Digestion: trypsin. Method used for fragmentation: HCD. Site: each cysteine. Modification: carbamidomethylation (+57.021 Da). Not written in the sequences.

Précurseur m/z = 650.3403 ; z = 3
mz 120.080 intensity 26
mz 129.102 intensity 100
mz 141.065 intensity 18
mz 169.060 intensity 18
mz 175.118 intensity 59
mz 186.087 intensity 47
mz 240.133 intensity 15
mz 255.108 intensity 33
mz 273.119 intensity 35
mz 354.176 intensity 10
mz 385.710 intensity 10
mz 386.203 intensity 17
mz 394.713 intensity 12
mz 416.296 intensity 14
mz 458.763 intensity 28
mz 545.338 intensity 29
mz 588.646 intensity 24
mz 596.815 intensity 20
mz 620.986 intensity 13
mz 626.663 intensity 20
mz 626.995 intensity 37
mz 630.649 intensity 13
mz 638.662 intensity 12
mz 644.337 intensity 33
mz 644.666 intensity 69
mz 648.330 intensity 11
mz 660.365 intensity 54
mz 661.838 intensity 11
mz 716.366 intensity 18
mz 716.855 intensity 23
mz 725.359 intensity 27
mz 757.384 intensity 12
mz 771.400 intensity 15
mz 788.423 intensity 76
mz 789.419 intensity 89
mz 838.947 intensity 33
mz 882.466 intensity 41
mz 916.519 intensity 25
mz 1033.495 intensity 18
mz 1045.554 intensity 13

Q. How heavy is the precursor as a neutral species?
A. Computed: 1947.999 Da. Method: (m/z − 1.00728) × 3.

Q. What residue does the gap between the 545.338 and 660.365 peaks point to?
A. The match is aspartate (D): gap 115.027, residue mass 115.027.

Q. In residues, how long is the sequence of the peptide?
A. The peptide is 16 residues long.

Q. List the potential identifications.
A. ANSVKQEFEKQDELKR
Posterior probability: 0.99

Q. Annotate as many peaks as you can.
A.
* 175.118 = y1
* 416.296 = y3
* 545.338 = y4
* 660.365 = y5
* 788.423 = y6
* 394.713 = y6(2+)
* 916.519 = y7
* 458.763 = y7(2+)
* 1045.554 = y8
* 596.815 = y9(2+)
* 725.359 = y11(2+)
* 789.419 = y12(2+)
* 838.947 = y13(2+)
* 882.466 = y14(2+)
* 588.646 = y14(3+)
* 626.663 = y15(3+)
* 186.087 = b2
* 273.119 = b3
* 757.384 = b7
* 1033.495 = b9
* 771.400 = y6-17
* 385.710 = y6-18(2+)
* 386.203 = y6-17(2+)
* 716.366 = y11-18(2+)
* 716.855 = y11-17(2+)
* 169.060 = b2-17
* 255.108 = b3-18
* 354.176 = b4-18
* 644.337 = precursor-18(3+)
* 644.666 = precursor-17(3+)
* 120.080 = imm F
* 626.995 = y15(3+) isotope